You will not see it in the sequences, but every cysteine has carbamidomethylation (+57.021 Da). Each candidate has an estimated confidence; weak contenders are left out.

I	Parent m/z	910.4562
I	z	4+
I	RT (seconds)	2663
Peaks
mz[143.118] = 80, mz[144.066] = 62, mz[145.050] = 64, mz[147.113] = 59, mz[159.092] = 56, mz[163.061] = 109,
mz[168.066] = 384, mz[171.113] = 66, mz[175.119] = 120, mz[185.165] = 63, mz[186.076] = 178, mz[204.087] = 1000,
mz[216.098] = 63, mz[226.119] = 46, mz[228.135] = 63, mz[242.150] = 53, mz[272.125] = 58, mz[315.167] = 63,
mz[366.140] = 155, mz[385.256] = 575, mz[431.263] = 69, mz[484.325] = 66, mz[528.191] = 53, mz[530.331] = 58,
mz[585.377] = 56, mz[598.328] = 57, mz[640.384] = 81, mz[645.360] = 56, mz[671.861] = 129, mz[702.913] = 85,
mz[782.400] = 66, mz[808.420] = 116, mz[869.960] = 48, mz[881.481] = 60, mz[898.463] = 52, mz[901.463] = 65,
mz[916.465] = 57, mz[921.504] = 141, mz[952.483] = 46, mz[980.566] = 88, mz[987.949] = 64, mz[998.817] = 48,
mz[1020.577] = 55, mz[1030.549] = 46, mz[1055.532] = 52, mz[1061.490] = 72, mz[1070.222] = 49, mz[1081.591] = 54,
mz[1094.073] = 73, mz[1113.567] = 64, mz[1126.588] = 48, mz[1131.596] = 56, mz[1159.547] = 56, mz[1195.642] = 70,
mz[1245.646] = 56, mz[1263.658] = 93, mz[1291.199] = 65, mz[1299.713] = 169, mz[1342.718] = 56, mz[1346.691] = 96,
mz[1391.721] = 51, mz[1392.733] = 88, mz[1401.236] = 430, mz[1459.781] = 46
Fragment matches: {"175.119": "y1", "385.256": "y3", "484.325": "y4", "585.377": "y5", "272.125": "b3", "640.384": "b6", "881.481": "b9", "980.566": "b10", "1081.591": "b11", "1195.642": "b12", "598.328": "b12²⁺", "1342.718": "b13", "671.861": "b13²⁺", "1126.588": "y10-NH3", "144.066": "ox HexNAc fragment", "168.066": "ox HexNAc-2H2O", "186.076": "ox HexNAc-H2O", "204.087": "ox HexNAc", "366.140": "ox HexHexNAc", "528.191": "ox Hex2HexNAc", "1299.713": "Y0²⁺", "1401.236": "Y1²⁺", "216.098": "int TN", "315.167": "int VTN"}
Best hit: GDVVRIPSGVTNFITNTNQTVPLR, glycosylated (about 1038 Da of glycan, composition uncertain), taking the precursor as the M+2 isotope peak
Posterior probability: 90%
Observed mass: 3637.796 Da

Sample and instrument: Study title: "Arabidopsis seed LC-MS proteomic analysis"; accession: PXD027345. Species sampled: Arabidopsis thaliana. Experimental condition: strain: Columbia-0; material: germinating seeds; genotype: wild type; extract: total protein, chloroform/methanol precipitation, tryptic digest. The sample was digested using trypsin. MS2 spectra: HCD, acquired on Q Exactive HF.